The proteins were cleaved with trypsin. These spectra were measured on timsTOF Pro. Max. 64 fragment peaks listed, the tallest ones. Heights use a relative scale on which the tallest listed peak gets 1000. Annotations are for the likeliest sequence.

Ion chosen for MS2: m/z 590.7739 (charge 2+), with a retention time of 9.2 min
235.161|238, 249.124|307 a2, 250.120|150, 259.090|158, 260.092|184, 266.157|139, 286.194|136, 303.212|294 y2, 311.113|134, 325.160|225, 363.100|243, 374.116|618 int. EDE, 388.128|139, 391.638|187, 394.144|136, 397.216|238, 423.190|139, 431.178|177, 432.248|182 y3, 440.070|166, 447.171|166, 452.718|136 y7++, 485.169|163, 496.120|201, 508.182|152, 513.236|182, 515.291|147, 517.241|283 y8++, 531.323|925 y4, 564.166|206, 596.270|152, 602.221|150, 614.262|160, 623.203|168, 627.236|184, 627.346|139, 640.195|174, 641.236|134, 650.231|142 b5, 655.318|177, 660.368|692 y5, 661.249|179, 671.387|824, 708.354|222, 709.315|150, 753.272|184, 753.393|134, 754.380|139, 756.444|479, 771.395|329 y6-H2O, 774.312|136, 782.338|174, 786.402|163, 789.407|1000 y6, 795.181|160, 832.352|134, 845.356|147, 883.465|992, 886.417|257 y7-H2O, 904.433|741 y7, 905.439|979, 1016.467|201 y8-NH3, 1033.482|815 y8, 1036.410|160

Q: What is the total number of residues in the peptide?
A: A total of 9 residues.

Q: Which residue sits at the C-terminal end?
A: Residue: arginine (R).

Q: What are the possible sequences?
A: {"FEDEEVEKR": 0.99}

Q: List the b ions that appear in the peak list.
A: b5.

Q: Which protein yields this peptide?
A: folate gamma-glutamyl hydrolase (A0A8C7Q0D3, Oncorhynchus mykiss), residues 293 to 301; the same sequence is also encoded elsewhere (other genes: 7).